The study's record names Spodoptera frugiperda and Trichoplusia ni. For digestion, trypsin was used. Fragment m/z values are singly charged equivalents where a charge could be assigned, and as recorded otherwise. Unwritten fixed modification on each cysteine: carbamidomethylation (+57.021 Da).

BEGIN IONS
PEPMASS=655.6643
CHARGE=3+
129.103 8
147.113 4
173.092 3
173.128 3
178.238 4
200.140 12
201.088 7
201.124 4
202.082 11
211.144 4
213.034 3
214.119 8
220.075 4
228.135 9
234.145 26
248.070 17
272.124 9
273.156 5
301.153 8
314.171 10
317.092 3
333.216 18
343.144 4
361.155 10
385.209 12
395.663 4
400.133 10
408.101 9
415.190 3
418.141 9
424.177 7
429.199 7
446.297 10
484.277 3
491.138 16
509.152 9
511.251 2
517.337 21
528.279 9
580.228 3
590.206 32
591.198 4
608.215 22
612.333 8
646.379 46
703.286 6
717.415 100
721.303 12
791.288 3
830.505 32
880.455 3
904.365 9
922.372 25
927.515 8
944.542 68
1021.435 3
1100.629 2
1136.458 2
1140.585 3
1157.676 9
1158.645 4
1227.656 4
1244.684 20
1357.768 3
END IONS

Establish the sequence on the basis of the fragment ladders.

The 3+ precursor ion, m/z 655.6643, has neutral mass 1963.971 Da.

The y ladder begins at 19.018 (water plus a proton) and is read from the C-terminus:
y1 147.113: +128.095 = K
y2 234.145: +87.032 = S
y3 333.216: +99.071 = V
y4 446.297: +113.081 = L/I
y5 517.337: +71.040 = A
y6 646.379: +129.042 = E
y7 717.415: +71.036 = A
y8 830.505: +113.090 = L/I
y9 944.542: +114.037 = N
y? 1100.629: +156.087 = perhaps R, or G + V (order unknown)
y? 1244.684: +144.055 = perhaps G + S (order unknown)
y? 1357.768: +113.084 = L/I
Beyond the last y ion, up to the whole peptide (MH+): 607.21 = an unassigned stretch

b ladder as read from the N-terminus, with a proton (1.007) as the base:
b2 248.070: +247.063 = perhaps C(+57.02) + S (order unknown)
b3 408.101: +160.031 = C(+57.02)
b4 509.152: +101.051 = T
b5 608.215: +99.063 = V
b6 721.303: +113.088 = L/I
b? 922.372: +201.069 = perhaps N + S (order unknown)
b? 1021.435: +99.063 = V

From b 922.372, y 1100.629 and the neutral mass: 57.02 = G

What the steps support is [247.063 Da]CTVL[144.055 Da]GVNLAEALVSK; they leave the rest open. L = Leu or Ile.

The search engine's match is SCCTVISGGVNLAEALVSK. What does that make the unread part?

247.063 = SC[+57.0215] (calculated 247.063)
144.055 = SG (calculated 144.053)
Total: 1963.971 Da calculated, 1963.971 Da from the precursor.

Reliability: 99%
Explained peaks: [(129.103, "y1-H2O"), (147.113, "y1"), (173.092, "int AE-CO"), (173.128, "int TV-CO"), (200.140, "int NL-CO"), (201.088, "int AE"), (201.124, "int TV"), (202.082, "int SGG"), (214.119, "int VN"), (220.075, "a2"), (228.135, "int NL"), (234.145, "y2"), (248.070, "b2"), (272.124, "int AEA"), (301.153, "int SGGV"), (314.171, "int LAE"), (333.216, "y3"), (343.144, "int CTV-H2O"), (361.155, "int CTV"), (385.209, "int LAEA"), (408.101, "b3"), (446.297, "y4"), (491.138, "b4-H2O"), (509.152, "b4"), (517.337, "y5"), (590.206, "b5-H2O"), (608.215, "b5"), (646.379, "y6"), (703.286, "b6-H2O"), (717.415, "y7"), (721.303, "b6"), (830.505, "y8"), (904.365, "b9-H2O"), (922.372, "b9"), (927.515, "y9-NH3"), (944.542, "y9"), (1021.435, "b10"), (1100.629, "y11"), (1227.656, "y13-NH3"), (1244.684, "y13"), (1357.768, "y14")]